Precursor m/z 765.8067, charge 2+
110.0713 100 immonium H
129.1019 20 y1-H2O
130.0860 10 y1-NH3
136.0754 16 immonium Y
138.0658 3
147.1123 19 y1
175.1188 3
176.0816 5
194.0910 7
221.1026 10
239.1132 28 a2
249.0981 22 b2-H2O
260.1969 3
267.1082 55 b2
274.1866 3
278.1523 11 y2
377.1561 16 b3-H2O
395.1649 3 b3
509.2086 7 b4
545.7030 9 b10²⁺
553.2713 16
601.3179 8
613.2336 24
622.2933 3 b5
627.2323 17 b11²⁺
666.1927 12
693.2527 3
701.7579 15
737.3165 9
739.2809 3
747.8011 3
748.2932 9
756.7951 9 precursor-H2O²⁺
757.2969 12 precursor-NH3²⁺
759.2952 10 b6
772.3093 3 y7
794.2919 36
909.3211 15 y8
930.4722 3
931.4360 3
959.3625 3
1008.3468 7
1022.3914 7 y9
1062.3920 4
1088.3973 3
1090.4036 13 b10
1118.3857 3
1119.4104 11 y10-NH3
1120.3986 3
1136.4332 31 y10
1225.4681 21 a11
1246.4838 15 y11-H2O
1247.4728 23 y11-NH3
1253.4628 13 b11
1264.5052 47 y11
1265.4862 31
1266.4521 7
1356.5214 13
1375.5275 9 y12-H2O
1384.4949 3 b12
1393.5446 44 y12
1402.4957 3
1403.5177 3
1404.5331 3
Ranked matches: {"HEQNIDC[Carbamidomethyl]GGGYMK, carrying a sodium ion in place of a proton (+21.982 Da) at an undetermined site": "high, 90%"}

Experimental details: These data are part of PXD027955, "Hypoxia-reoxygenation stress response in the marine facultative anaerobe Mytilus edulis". Derived from Mytilus edulis. Conditions of this sample: material: digestive gland mitochondria; extract: phosphoprotein enrichment; treatment: hypoxia-reoxygenation (10 min anoxia, 15 min reoxygenation). Digestion protease: trypsin. The mass spectrometer used for acquisition was Q Exactive.